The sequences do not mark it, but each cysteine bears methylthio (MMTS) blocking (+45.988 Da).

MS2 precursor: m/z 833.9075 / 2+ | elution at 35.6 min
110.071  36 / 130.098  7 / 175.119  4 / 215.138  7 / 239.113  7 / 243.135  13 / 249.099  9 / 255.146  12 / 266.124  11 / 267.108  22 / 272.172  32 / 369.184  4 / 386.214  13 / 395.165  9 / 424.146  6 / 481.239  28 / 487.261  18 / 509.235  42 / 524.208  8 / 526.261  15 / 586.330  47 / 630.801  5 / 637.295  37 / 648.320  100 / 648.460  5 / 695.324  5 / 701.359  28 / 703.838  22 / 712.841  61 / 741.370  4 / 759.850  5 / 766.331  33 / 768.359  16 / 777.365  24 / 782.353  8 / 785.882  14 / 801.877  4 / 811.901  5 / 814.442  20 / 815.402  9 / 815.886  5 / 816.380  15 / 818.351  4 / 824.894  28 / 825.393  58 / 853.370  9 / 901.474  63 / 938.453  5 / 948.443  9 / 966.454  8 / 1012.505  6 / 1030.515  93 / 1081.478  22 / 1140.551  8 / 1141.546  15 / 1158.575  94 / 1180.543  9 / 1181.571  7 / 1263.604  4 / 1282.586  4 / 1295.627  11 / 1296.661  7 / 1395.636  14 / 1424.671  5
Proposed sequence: IEEHQESLDVTNPR
Confidence in the match: 99%
Molecular formula: C69H111N21O27; Monoisotopic mass: 1665.7958 Da; Mass error: +2.8 ppm; Share of listed intensity explained: 89%; Neutral mass: 1665.800 Da; Order not fixed by the main ion series: none
Peak assignments: 110.071 = immonium H, 175.119 = y_1, 215.138 = a_2, 239.113 = internal EH-28, 243.135 = b_2, 249.099 = internal EH-18, 255.146 = y_2-17, 266.124 = internal HQ, 267.108 = internal EH, 272.172 = y_2, 369.184 = y_3-17, 386.214 = y_3, 395.165 = internal EHQ, 481.239 = a_4, 487.261 = y_4, 509.235 = b_4, 524.208 = internal EEHQ, 586.330 = y_5, 637.295 = b_5, 648.320 = y_11^2, 701.359 = y_6, 703.838 = y_12-18^2, 712.841 = y_12^2, 766.331 = b_6, 768.359 = y_13-18^2, 777.365 = y_13^2, 814.442 = y_7, 824.894 = prec-18^2, 825.393 = prec-17^2, 853.370 = b_7, 901.474 = y_8, 938.453 = a_8, 948.443 = b_8-18, 966.454 = b_8, 1012.505 = y_9-18, 1030.515 = y_9, 1081.478 = b_9, 1140.551 = y_10-18, 1141.546 = y_10-17, 1158.575 = y_10, 1180.543 = b_10, 1295.627 = y_11, 1395.636 = b_12, 1424.671 = y_12

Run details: In terms of species, the sample is from Rattus norvegicus. Conditions of this sample: strain: BXH6 recombinant inbred; material: liver; genotype: wild type. Cleavage enzyme: trypsin. Run on Orbitrap Exploris 480, fragmented with HCD.